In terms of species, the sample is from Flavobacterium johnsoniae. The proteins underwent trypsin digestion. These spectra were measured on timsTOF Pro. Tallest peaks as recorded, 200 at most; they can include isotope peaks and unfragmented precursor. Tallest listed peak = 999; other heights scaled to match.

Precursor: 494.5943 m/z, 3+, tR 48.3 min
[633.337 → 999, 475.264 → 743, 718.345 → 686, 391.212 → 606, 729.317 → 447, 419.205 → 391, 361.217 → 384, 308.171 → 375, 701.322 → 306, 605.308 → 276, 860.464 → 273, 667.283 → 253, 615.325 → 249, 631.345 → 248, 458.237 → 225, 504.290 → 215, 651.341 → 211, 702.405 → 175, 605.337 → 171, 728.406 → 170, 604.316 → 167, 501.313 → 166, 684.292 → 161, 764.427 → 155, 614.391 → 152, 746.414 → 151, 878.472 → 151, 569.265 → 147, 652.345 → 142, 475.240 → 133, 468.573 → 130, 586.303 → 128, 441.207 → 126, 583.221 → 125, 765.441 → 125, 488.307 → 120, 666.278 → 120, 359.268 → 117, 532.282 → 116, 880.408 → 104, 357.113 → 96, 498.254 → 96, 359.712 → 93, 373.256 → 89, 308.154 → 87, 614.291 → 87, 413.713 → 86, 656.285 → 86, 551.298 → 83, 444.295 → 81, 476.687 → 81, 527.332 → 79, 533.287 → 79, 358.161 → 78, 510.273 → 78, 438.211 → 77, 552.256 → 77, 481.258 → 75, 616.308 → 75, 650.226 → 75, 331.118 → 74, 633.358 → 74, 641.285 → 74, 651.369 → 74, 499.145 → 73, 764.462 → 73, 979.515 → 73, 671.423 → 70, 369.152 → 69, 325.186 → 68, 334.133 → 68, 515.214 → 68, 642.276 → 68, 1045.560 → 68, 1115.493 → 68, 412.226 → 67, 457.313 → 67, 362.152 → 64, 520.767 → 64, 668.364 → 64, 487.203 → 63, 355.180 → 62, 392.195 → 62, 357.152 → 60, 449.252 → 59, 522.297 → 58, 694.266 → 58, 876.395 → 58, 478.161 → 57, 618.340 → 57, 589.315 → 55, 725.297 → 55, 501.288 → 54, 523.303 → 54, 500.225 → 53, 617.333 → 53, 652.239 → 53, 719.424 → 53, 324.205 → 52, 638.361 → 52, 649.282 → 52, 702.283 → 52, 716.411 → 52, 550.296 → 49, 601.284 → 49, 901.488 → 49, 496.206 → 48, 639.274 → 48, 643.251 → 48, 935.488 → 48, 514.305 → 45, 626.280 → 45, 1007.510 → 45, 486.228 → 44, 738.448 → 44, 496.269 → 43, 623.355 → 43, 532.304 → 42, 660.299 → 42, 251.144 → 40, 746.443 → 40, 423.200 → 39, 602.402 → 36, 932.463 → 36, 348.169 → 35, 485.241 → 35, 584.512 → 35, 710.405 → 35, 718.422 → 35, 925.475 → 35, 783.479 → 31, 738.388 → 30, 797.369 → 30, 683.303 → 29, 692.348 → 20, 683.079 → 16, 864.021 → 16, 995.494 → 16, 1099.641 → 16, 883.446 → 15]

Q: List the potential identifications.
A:
  EGIHLTLNENSVR, 0.99

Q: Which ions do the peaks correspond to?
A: 308.171 (internal GIH) | 361.217 (y3) | 419.205 (b4-H2O) | 458.237 (y4-NH3) | 475.264 (y4) | 532.282 (b5-H2O) | 533.287 (b5-H2O M+1) | 550.296 (b5) | 586.303 (y5-H2O) | 633.337 (b6-H2O) | 651.341 (b6) | 652.345 (b6 M+1) | 668.364 (y12-NH3++) | 701.322 (y6-NH3) | 718.345 (y6) | 746.414 (b7-H2O) | 764.427 (b7) | 860.464 (b8-H2O) | 878.472 (b8) | 932.463 (y8) | 979.515 (a9) | 1007.510 (b9) | 1045.560 (y9)

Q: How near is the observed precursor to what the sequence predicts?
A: The computed m/z is 494.5951; the error is therefore -1.6 ppm.